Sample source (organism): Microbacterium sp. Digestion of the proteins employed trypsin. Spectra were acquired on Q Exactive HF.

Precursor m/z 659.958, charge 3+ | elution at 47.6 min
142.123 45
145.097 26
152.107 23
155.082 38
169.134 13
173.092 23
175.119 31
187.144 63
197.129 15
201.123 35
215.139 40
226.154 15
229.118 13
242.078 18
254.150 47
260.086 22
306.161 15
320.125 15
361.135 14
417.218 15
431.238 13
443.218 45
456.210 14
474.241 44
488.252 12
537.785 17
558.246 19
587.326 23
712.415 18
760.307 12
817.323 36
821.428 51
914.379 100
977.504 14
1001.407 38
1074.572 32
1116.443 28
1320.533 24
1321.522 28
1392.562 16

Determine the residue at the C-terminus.
The residue is arginine (R).

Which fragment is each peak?
y1 +R 175.119 | y2 +M 306.161 | y3 +H 443.218 | y4 +D 558.246 | y6 +SD 760.307 | y7 +G 817.323 | y8 +P 914.379 | y9 +S 1001.407 | y10 +D 1116.443 | y12 +GF 1320.533 | b2 +LT 215.139 | b2-H2O 197.129 | b3-H2O 254.150 | b5-H2O 456.210 | a2 187.144 | internal PG 155.082 | internal DL-CO 201.123 | internal DL 229.118 | internal GSD-H2O 242.078 | internal GSD 260.086 | internal GFD 320.125 | internal TGSD 361.135

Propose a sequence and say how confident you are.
{"LTGSDLAGFDSPGSDDHMR": 0.99}